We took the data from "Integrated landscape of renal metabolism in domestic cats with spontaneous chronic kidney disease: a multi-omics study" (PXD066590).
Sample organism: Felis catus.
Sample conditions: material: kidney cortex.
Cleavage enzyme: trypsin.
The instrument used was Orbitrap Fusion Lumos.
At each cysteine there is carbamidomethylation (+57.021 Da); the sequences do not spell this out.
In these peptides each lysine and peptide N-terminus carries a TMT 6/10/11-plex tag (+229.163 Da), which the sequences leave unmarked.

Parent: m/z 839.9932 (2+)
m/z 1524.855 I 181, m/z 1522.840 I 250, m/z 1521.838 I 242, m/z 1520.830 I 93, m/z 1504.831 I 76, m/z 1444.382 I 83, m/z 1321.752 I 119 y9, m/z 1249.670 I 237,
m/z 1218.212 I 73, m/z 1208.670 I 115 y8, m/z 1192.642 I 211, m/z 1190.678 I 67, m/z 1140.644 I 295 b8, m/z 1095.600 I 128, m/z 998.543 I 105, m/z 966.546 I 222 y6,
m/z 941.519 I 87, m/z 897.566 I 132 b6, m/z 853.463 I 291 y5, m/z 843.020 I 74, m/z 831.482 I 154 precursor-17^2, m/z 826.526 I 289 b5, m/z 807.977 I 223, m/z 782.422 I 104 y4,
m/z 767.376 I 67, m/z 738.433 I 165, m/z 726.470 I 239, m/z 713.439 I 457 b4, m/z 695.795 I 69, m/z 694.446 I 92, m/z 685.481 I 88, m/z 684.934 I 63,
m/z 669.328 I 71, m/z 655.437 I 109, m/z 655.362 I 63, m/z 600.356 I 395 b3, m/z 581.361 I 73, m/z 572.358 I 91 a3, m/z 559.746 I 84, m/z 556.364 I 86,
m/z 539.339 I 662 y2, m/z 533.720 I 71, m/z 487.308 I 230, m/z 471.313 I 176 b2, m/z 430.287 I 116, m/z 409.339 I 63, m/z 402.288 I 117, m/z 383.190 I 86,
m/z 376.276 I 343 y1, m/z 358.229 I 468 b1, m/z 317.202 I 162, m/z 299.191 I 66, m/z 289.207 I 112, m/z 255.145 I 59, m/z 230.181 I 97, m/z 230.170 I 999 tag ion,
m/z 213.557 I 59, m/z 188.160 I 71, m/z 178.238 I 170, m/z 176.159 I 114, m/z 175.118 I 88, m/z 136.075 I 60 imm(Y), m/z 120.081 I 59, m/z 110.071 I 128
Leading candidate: QLELLAQDYK, almost certain, 99%
Elemental formula: C71[13C]8H129N15[15N]2O22 | Theoretical neutral mass: 1677.9707 Da | Precursor mass error: +0.7 ppm | Intensity explained: 50% | Bonds covered: 8 of 9 | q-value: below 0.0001 | From protein: Dynamin-type G domain-containing protein (MFN2, A0ABI8AIN0) | Species: Felis catus | Precursor neutral mass: 1677.972 Da